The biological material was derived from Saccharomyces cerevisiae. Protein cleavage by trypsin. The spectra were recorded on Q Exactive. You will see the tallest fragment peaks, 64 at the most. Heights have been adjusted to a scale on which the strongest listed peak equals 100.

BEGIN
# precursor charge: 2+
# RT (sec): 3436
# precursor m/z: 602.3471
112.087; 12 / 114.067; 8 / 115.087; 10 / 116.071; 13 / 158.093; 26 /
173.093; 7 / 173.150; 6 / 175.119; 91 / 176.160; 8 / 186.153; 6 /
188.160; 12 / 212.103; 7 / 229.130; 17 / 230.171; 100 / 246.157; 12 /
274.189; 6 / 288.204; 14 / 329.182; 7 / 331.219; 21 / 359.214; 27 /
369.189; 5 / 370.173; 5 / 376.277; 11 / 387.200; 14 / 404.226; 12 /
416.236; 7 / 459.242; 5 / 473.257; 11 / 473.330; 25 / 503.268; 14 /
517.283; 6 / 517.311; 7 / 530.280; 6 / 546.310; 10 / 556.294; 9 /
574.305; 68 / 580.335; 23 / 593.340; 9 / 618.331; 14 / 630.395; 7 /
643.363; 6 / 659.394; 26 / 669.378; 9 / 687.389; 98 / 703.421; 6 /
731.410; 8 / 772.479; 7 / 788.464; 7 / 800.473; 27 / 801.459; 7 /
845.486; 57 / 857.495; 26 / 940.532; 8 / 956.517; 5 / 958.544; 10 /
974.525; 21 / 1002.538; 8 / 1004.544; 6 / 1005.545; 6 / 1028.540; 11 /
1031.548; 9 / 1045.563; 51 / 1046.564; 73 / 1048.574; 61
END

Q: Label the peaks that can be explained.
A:
imm R-NH3: 112.087
y1-NH3: 158.093
int(TA): 173.093
y1: 175.119
y2-NH3: 229.130
tag ion: 230.171
y2: 246.157
int(GGTL): 329.182
a1: 331.219
b1: 359.214
y4-NH3: 387.200
y4: 404.226
b2: 416.236
b3: 473.257
y5: 517.311
a4: 546.310
b4-H2O: 556.294
b4: 574.305
parent-H2O 2+: 593.340
y6: 630.395
a5: 659.394
b5-H2O: 669.378
b5: 687.389
a6: 772.479
y8: 788.464
b6: 800.473
y9: 845.486
b7: 857.495
b8-H2O: 940.532
b8: 958.544

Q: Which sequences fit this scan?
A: [TMT6plex]-EGGTLIGTAR (99%)

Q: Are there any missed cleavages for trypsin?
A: None.